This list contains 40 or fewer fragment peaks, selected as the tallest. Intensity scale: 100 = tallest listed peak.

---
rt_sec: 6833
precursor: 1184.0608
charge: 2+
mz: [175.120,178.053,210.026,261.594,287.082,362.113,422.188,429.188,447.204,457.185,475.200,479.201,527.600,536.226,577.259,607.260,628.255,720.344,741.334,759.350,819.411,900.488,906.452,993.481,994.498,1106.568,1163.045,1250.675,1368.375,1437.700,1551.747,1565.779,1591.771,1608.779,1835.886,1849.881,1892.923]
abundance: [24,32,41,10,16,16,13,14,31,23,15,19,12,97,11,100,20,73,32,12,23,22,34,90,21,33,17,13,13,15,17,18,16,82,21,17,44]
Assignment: GSC(cam)GIGGGIGGGSSR(cit)ISSVLAGGSC(cam)R
Estimated confidence: 90%
Not ruled out: none close
Mass error: +0.2 ppm
Cleavages seen: 16 of 25
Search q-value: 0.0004
Order not fixed by the main ion series: G1-G4, G7-I9, S13-R15, S24-C25
Identified fragments: 175.120 y1 | 422.188 y3 | 479.201 y4 | 536.226 y5 | 607.260 y6 | 720.344 y7 | 819.411 y8 | 906.452 y9 | 993.481 y10 | 1106.568 y11 | 1437.700 y14 | 1551.747 y16 | 1608.779 y17 | 1835.886 y20 | 1892.923 y21 | 362.113 b4 | 475.200 b5 | 759.350 b9 | 1591.771 y17-NH3 | 994.498 y22-H2O++ | 287.082 b3-H2O | 457.185 b5-H2O | 628.255 b8-H2O | 741.334 b9-H2O | 447.204 a5

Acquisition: The sample was prepared from Homo sapiens. Sample details: material: reconstructed human epidermis; treatment: phthalic anhydride (13C). The digestion used trypsin. The experiment used Q Exactive HF as its mass spectrometer.